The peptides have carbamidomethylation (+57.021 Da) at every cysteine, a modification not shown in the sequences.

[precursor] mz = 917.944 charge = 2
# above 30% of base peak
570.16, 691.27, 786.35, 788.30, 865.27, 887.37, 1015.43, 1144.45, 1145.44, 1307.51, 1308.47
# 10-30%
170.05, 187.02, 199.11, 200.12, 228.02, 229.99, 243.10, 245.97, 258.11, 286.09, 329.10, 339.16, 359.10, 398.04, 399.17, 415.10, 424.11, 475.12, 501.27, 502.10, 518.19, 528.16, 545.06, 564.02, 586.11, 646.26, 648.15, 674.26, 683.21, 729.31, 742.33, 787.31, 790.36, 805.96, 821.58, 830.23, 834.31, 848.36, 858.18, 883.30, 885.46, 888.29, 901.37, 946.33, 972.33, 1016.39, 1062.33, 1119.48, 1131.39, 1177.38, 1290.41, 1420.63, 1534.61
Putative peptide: TAQNLYEQGFITYMR
Match probability: 99%
PTMs: none
Chemical formula: C82H123N21O25S
Explained intensity: 43%
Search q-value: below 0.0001
Source protein: DNA topoisomerase 1 (topA, Q11AC4)
Position in protein: 308-322
Precursor neutral mass: 1833.873 Da
Peak annotations: 398.04 [b4-NH3] | 415.10 [b4] | 528.16 [b5] | 570.16 [y4] | 674.26 [b6-NH3] | 683.21 [y5] | 691.27 [b6] | 830.23 [y6] | 887.37 [y7] | 888.29 [y7 iso1] | 1015.43 [y8] | 1016.39 [y8 iso1] | 1144.45 [y9] | 1145.44 [y9 iso1] | 1307.51 [y10] | 1308.47 [y10 iso1] | 1420.63 [y11] | 1534.61 [y12]

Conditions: Material from Trichodesmium erythraeum IMS101 was analysed. Sample details: strain: IMS101. Proteins were digested with trypsin. Acquired on Orbitrap Fusion. Low-resolution MS/MS; allow 0.5 m/z on fragment masses.